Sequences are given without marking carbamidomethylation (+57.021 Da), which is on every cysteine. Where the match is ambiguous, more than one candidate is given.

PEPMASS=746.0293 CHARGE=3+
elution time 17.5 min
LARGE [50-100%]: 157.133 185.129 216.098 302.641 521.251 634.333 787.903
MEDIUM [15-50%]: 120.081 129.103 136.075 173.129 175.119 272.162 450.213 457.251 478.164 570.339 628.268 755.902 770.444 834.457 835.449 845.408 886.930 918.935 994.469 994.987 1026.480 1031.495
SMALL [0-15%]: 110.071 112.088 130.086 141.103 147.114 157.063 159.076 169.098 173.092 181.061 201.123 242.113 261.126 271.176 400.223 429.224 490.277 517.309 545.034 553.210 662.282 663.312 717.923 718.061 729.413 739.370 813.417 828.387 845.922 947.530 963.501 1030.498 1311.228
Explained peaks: imm(R-17) = 112.088, a_2 = 157.133, int(AS) = 159.076, int(IS-28) = 173.129, y_1 = 175.119, b_2 = 185.129, int(IS) = 201.123, int(SQ) = 216.098, int(PSG) = 242.113, y_4^2+ = 261.126, b_3 = 272.162, b_4 = 400.223, y_3 = 450.213, y_4-64 = 457.251, int(SQM[Oxidation]D) = 478.164, y_4 = 521.251, y_5-64 = 570.339, int(PSGRDD) = 628.268, y_5 = 634.333, b_6 = 662.282, y_13^2+ = 739.370, y_14-64^2+ = 755.902, y_14^2+ = 787.903, y_15-64^2+ = 813.417, y_7 = 834.457, y_15^2+ = 845.408, y_16-64^2+ = 886.930, y_16^2+ = 918.935, y_8 = 947.530, y_18^2+ = 1026.480, b_19^2+ = 1031.495
Candidates, best first: {"LASQM[Oxidation]DPSGRDDISILAM[Oxidation]QR": "very strong"}
Chemical formula: C90H154N28O34S2 | Calculated monoisotopic mass: 2235.0624 Da | Precursor error: +1.7 ppm | Explained intensity: 67% | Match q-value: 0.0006 | Protein: Amine oxidase domain-containing protein (BRADI_3g20677v3, A0A0Q3I6A4) | Position in protein: 140-159 | Protein's organism: Brachypodium distachyon | Neutral mass: 2235.066 Da

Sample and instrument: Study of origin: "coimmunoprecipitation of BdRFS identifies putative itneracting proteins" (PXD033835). The sample analysed here came from Brachypodium distachyon. Recorded for this sample: material: leaf; health: healthy; extract: co-immunoprecipitation eluate, in-gel trypsin digest. Peptides were generated by digestion with trypsin. The spectra come from Q Exactive HF, and fragmentation was by HCD.